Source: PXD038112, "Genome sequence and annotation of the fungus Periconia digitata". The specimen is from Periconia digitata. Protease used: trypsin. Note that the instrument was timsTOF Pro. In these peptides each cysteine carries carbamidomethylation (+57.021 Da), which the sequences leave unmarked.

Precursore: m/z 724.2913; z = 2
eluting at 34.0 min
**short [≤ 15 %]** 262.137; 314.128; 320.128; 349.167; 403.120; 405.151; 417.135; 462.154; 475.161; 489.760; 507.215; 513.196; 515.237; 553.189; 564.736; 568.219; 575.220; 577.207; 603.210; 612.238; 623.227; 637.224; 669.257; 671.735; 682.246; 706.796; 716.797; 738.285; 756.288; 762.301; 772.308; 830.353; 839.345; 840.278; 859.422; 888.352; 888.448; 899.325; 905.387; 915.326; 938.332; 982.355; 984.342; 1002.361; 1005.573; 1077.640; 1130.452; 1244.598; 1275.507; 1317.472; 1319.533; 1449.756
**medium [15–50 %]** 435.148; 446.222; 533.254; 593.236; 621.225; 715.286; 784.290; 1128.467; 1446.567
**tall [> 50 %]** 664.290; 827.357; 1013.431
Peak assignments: 262.137 is y2, 349.167 is y3, 446.222 is y4, 533.254 is y5, 664.290 is y6, 827.357 is y7, 1013.431 is y8, 507.215 is y8++, 1128.467 is y9, 564.736 is y9++, 1275.507 is y10, 320.128 is b3, 435.148 is b4, 621.225 is b5, 784.290 is b6, 915.326 is b7, 1002.361 is b8, 515.237 is y5-H2O, 417.135 is b4-H2O, 603.210 is b5-H2O, 984.342 is b8-H2O, 593.236 is a5, 715.286 is prec-H2O++, 568.219 is int WYMS, 612.238 is int FDWY
Top candidate: DGFDWYMSPSDK
Est. probability: 99%
PTMs: none
Formula: C65H86N14O22S
Precursor error: -5.6 ppm
Share of listed intensity explained: 81%
Bond coverage: 9 of 11
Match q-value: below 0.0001
Order not shown by the fragments: D1-G2, D11-K12